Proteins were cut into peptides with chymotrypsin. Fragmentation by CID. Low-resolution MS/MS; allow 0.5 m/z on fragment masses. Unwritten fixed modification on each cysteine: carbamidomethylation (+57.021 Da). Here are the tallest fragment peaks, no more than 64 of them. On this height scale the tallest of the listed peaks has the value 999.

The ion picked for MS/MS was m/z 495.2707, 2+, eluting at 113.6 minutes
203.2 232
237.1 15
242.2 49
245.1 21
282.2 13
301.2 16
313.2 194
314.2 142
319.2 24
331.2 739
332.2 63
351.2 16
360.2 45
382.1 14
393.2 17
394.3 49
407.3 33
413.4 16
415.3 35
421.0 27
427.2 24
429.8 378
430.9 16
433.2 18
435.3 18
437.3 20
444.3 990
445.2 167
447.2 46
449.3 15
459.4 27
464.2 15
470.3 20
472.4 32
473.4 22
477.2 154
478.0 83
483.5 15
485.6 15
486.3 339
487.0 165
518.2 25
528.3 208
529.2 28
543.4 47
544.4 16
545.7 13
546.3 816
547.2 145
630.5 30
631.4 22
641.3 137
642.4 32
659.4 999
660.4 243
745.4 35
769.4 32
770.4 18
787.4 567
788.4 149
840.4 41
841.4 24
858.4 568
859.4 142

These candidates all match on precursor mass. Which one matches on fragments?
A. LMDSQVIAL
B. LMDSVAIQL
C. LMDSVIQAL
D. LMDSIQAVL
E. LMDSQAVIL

LMDSVIQAL, option C. Matching b and y ions: 10 for A, 9 for B, 13 for C, 8 for D and 8 for E.

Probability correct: 99%
Labelled peaks: 203.2 is y2, 245.1 is b2, 313.2 is y3-H2O, 331.2 is y3, 360.2 is b3, 427.2 is y4-NH3, 444.3 is y4, 445.2 is y4+i, 447.2 is b4, 486.3 is p-H2O(2+), 528.3 is b5-H2O, 529.2 is b5-H2O+i, 543.4 is y5, 544.4 is y5+i, 546.3 is b5, 547.2 is b5+i, 630.5 is y6, 641.3 is b6-H2O, 659.4 is b6, 660.4 is b6+i, 745.4 is y7, 769.4 is b7-H2O, 787.4 is b7, 788.4 is b7+i, 840.4 is b8-H2O, 858.4 is b8, 859.4 is b8+i